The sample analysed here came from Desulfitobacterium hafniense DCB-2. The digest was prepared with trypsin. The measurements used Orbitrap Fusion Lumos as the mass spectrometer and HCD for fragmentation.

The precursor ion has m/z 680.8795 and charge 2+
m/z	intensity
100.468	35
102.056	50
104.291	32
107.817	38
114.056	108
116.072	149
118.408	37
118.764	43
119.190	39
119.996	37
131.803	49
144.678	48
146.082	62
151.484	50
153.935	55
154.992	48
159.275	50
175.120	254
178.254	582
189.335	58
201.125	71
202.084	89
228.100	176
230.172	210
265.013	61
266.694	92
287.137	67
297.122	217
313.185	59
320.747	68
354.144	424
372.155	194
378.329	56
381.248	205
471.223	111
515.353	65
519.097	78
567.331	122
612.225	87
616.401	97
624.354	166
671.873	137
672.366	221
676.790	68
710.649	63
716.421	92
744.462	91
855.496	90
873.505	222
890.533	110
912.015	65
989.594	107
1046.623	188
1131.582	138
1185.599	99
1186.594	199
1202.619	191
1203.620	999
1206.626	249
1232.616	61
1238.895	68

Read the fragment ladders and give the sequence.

A precursor at m/z 680.8795 with charge 2+ means a neutral mass of 1359.744 Da.

y series, read from the C-terminus, beginning at water plus a proton (19.018):
y1 175.120: +156.102 = R
y 890.533: +715.413 = a stretch of undetermined residues
y 989.594: +99.061 = V
y 1046.623: +57.029 = G
Between the last y ion and the whole peptide (MH+): 314.13 = perhaps Q + W (order unknown)

b ions in order from the N-terminus, measured from a proton (1.007):
b1 114.056: +113.049 = A with the terminal +42.01
b2 228.100: +114.044 = N
b4 372.155: +144.055 = perhaps G + S (order unknown)
b5 471.223: +99.068 = V

From b 228.100, y 1046.623 and the neutral mass: 87.04 = S

These steps get as far as [Acetyl]-ANSGV{715.413}R, leaving the gaps open.

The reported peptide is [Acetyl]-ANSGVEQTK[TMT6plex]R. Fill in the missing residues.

715.413 Da is EQTK[TMT6plex], whose residues add up to 715.407.
The peptide's calculated mass is 1359.731 Da.

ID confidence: 99%
Peak labels: {"E immonium": 102.056, "b1": 114.056, "y1": 175.120, "b2": 228.100, "cleaved tag": 230.172, "a3": 287.137, "b3-18": 297.122, "b4-18": 354.144, "b4": 372.155, "b5": 471.223, "y2-17": 515.353, "y8^2": 567.331, "y3-17": 616.401, "y9^2": 624.354, "precursor-18^2": 671.873, "precursor-17^2": 672.366, "internal EQTK[TMT6plex]": 716.421, "y4-17": 744.462, "y5-17": 873.505, "y5": 890.533, "y6": 989.594, "y7": 1046.623}